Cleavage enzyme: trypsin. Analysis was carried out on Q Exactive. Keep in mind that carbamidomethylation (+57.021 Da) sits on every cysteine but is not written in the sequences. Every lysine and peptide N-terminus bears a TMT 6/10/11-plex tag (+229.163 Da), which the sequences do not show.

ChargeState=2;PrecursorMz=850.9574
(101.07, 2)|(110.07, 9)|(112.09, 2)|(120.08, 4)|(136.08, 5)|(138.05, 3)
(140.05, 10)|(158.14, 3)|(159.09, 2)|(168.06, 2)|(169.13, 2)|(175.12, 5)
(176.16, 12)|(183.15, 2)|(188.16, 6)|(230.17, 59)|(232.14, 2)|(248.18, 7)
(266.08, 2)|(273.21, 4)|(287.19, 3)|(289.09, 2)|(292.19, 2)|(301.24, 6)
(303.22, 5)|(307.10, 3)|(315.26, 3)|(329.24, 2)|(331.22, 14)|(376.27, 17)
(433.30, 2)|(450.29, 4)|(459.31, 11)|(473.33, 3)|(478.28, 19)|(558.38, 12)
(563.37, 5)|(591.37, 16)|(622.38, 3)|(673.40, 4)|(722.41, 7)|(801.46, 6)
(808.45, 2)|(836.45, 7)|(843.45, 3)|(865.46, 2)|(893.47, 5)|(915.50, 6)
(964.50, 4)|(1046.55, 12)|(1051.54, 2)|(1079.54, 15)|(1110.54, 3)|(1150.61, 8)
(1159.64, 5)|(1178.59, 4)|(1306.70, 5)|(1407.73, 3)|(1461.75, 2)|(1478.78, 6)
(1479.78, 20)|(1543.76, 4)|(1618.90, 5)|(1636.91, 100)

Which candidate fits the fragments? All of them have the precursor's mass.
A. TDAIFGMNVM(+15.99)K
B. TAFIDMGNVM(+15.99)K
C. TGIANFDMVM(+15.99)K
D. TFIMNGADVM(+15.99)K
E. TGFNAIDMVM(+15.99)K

D, namely TFIMNGADVM(+15.99)K.

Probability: 0.99
Peak identities: 120.08 is Imm-F, 230.17 is tag ion, 303.22 is a1, 331.22 is b1, 376.27 is y1, 450.29 is a2, 459.31 is y2-CH4SO, 478.28 is b2, 558.38 is y3-CH4SO, 563.37 is a3, 591.37 is b3, 622.38 is y3, 673.40 is y4-CH4SO, 722.41 is b4, 801.46 is y6-CH4SO, 808.45 is y5, 836.45 is b5, 865.46 is y6, 893.47 is b6, 915.50 is y7-CH4SO, 1046.55 is y8-CH4SO, 1051.54 is a8, 1079.54 is b8, 1110.54 is y8, 1306.70 is y10-CH4SO